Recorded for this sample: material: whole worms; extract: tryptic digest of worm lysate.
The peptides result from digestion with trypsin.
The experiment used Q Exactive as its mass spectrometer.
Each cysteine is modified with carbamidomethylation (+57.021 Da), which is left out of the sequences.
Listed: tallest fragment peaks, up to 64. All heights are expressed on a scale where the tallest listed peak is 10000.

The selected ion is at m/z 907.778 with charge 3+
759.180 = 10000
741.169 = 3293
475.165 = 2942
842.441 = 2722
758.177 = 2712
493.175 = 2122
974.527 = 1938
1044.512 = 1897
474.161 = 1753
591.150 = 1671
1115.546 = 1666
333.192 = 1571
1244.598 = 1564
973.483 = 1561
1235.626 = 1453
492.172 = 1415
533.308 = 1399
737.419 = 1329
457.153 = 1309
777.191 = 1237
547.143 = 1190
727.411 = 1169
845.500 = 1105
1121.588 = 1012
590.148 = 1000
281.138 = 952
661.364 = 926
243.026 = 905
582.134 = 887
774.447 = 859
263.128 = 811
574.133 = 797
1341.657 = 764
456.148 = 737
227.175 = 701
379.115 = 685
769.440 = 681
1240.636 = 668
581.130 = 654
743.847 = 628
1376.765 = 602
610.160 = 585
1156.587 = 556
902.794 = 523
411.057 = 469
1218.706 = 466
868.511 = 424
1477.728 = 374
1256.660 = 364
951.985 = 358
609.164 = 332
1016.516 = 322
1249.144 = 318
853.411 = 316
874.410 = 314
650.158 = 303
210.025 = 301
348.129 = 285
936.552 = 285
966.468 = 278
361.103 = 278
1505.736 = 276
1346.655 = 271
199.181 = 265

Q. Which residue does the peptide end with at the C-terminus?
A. Lysine (K).

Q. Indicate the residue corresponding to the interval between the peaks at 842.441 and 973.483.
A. The gap is 131.042, which matches methionine (M), residue mass 131.040.

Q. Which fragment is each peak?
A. 333.192 = y2+, 533.308 = y4+, 661.364 = y5+, 774.447 = y6+, 845.500 = y7+, 974.527 = y8+, 1121.588 = y9+, 1235.626 = y10+, 1477.728 = y12+, 727.411 = b6+, 842.441 = b7+, 973.483 = b8+, 1044.512 = b9+, 1115.546 = b10+, 1244.598 = b11+, 743.847 = b13++, 874.410 = b15++, 1346.655 = y11-NH3+, 1016.516 = a9+

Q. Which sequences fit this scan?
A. RLEQTVDMAAENQNFEALQSIWK - confident, 99%

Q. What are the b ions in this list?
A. b6, b7, b8, b9, b10, b11, b13 and b15.